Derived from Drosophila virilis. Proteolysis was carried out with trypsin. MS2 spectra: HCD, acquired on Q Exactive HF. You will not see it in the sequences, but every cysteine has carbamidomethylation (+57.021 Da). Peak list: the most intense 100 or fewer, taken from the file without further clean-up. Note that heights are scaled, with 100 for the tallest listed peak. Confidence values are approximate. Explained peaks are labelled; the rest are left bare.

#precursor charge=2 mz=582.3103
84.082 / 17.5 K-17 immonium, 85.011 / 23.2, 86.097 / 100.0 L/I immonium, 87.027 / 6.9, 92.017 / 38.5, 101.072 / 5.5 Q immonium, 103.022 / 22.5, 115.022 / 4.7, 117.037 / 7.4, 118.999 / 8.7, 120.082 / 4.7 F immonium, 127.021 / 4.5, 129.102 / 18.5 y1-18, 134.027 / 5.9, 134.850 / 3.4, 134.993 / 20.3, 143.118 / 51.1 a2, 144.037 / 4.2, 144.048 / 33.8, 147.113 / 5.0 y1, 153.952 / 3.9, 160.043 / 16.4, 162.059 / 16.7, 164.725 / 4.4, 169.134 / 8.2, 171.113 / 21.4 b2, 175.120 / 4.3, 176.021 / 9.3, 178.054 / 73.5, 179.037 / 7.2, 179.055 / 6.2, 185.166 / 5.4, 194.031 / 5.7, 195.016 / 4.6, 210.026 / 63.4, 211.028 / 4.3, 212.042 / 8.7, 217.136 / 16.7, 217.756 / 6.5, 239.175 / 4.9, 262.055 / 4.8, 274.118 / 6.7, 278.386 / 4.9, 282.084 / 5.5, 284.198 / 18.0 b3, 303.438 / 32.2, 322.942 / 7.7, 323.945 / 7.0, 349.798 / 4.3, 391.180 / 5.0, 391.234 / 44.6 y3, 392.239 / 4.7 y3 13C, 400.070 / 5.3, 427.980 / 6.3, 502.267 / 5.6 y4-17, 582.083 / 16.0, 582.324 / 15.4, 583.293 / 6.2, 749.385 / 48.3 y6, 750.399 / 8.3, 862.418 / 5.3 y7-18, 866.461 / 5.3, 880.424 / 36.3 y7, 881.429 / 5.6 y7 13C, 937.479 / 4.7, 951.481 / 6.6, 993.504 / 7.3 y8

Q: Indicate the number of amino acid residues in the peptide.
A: Number of residues: 10.

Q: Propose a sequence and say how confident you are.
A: GLLMTEQPFK - firm, 99%

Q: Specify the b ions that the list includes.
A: b2 and b3.

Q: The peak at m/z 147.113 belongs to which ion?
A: m/z 147.113 is due to y1, that is, the last residue (K), charge 1+.

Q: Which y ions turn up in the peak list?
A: y1, y3, y6, y7 and y8.

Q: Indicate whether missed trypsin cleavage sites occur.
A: It has none.